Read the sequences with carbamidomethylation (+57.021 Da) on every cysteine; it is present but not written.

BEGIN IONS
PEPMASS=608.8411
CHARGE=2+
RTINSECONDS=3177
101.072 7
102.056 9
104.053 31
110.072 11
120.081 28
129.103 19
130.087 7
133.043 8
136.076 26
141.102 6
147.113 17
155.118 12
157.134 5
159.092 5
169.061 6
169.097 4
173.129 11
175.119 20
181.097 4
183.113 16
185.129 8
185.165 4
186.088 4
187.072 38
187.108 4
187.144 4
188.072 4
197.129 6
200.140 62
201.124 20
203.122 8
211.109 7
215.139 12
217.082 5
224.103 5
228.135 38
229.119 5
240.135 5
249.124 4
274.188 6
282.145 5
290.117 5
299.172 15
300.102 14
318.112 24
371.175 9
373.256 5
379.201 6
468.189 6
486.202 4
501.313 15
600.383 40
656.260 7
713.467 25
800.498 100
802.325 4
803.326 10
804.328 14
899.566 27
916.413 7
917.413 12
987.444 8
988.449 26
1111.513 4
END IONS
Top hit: unknown
Observed mass: 1215.668 Da

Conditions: The sample originates from Actinia fragacea. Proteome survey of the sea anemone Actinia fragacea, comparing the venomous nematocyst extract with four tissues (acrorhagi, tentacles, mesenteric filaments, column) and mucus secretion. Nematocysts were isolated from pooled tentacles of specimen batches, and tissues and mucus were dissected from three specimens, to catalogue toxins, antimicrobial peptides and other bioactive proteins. Recorded for this sample: extract: SDT buffer protein extract, trypsin digest. The protein sample was treated with trypsin for digestion. These are HCD spectra acquired on Q Exactive HF.